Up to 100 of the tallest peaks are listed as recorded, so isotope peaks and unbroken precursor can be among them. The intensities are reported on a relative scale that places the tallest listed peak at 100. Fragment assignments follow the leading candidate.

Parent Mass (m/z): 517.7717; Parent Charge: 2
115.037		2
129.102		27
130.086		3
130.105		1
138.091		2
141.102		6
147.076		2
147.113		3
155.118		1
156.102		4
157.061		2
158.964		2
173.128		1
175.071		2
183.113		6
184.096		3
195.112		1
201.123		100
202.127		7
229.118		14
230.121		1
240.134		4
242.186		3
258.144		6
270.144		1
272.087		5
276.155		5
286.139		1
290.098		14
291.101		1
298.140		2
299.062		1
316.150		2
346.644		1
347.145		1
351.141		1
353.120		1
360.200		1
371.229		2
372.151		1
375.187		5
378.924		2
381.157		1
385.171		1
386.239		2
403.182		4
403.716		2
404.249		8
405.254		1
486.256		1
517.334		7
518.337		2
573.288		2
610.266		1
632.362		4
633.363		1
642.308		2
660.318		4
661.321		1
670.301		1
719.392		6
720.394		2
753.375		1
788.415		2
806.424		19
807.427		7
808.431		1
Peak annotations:
y1	147.11
y2	276.16
y3	404.25
y5	632.36
y6	719.39
y6++	360.20
y7	806.42
y7++	403.72
b2	229.12
b3	316.15
b4	403.18
y1-H2O	129.10
y1-NH3	130.09
y2-H2O	258.14
y3-H2O	386.24
y7-H2O	788.42
b3-H2O	298.14
b4-H2O	385.17
a2	201.12
a4	375.19
internal-SS-CO	147.08
internal-SS-H2O	157.06
internal-SS	175.07
internal-IK	242.19
internal-SSD-H2O	272.09
internal-SSD	290.10
internal-IKE	371.23
internal-DIKE	486.26
y1-H2O isotope	130.11
a2 isotope	202.13
b2 isotope	230.12
internal-SSD isotope	291.10
y3 isotope	405.25
y5 isotope	633.36
y6 isotope	720.39
y7 isotope	807.43
y7 2nd isotope	808.43
Candidate: DLSSDIKEK
Confidence: 99%
Modifications: none
Matched intensity: 81%
Bonds covered: 6 of 8
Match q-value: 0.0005
Neutral mass: 1033.529 Da
Stretches of unproven order: D1-L2, D5-I6

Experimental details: Sample: Rattus norvegicus. The sample: method: nanoLC-MS/MS, data-dependent acquisition, label-free. The protease here was trypsin.